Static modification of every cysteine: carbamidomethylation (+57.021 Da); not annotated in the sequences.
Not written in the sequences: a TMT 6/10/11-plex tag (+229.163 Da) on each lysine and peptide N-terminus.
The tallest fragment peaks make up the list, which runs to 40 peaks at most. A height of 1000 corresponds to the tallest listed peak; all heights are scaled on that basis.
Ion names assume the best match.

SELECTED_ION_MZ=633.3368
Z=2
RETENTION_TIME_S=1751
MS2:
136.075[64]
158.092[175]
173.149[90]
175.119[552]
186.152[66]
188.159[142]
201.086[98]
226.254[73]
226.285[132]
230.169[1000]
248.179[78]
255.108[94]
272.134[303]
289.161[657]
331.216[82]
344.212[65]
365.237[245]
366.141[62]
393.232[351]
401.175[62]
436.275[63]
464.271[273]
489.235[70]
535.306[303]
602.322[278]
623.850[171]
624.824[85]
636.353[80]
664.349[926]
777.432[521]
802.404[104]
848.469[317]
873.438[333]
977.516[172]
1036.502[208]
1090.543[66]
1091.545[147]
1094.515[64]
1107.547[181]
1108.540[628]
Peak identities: 175.119 y1, 289.161 y2, 489.235 y4, 602.322 y5, 802.404 y7, 873.438 y8, 393.232 b1, 464.271 b2, 535.306 b3, 664.349 b4, 777.432 b5, 848.469 b6, 977.516 b7, 1091.545 b8, 158.092 y1-NH3, 272.134 y2-NH3, 401.175 y3-NH3, 365.237 a1, 436.275 a2, 636.353 a4, 624.824 precursor-NH3++, 201.086 int. AE, 136.075 Imm-Y, 230.169 intact tag
Top hit: YAAELAENR
Conf.: high, 99%
Also possible: none close
PTMs: only the fixed ones; Elemental formula: C52[13C]4H89N14[15N]O18; Calculated mass: 1264.6615 Da; Error: -1.9 ppm; Matched intensity: 77%; Backbone bonds with an ion: 8 of 8; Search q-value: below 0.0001; Protein match: Receptor-type tyrosine-protein phosphatase eta (PTPRJ, Q12913); Protein's organism: Homo sapiens; Observed mass: 1264.659 Da; Order not fixed by the main ion series: none

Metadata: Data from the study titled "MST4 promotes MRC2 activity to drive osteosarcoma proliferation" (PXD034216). Species: Homo sapiens. Sample details: strain: SaOS-2; material: osteosarcoma cells; tmt mix: MST4 overexpression and empty vector control, three replicates each. The peptides come from proteins digested with trypsin. Fragmentation by HCD; spectra measured on Orbitrap Fusion.